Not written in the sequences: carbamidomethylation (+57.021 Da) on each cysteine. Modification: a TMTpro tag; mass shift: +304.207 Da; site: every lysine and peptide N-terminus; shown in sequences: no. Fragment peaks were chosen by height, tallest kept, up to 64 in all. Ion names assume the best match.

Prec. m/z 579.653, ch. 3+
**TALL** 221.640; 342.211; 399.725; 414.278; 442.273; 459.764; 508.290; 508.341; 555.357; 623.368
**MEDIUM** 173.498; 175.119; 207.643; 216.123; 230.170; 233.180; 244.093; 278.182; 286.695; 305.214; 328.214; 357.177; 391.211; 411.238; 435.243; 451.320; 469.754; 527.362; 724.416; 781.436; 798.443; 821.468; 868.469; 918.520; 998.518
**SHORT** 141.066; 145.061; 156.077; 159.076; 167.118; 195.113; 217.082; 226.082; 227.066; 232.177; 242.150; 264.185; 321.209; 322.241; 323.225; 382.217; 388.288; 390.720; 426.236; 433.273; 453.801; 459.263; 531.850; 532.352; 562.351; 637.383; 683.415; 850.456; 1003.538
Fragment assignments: {"y1": 451.32, "y2": 508.34, "y3": 623.37, "y4": 724.42, "y5": 781.44, "y6": 868.47, "b1": 442.27, "b1²⁺": 221.64, "b2": 555.36, "b2²⁺": 278.18, "b3": 683.42, "b3²⁺": 342.21, "b4": 798.44, "b4²⁺": 399.73, "b5²⁺": 435.24, "y5-H2O²⁺": 382.22, "y6-H2O": 850.46, "b4-H2O²⁺": 390.72, "b4-NH3²⁺": 391.21, "b5-H2O²⁺": 426.24, "b6-H2O²⁺": 469.75, "a1": 414.28, "a2": 527.36, "int AS-H2O": 141.07, "int SG": 145.06, "int AS": 159.08, "int TD": 217.08, "int LQ": 242.15, "int QD": 244.09, "int LQD": 357.18, "intact tag": 305.21}
Rank 1: HLQDASGTDGK
Assignment confidence: secure
PTMs: only the fixed ones | Elemental formula: C61[13C]14H123N17[15N]4O25 | Monoisotopic mass: 1735.9350 Da | Intensity explained: 64% | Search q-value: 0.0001 | Source protein: Protein GPR108 (Gpr108, Q6P6V6) | Measured neutral mass: 1735.937 Da

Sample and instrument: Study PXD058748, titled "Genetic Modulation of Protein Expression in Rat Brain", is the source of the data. Sample source (organism): Rattus norvegicus. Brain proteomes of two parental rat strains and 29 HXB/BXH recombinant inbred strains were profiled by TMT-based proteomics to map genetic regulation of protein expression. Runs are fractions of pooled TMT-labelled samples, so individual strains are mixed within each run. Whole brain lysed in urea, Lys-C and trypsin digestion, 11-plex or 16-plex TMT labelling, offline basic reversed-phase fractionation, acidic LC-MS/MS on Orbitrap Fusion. The digest was prepared with trypsin. Acquisition: HCD on Orbitrap Fusion.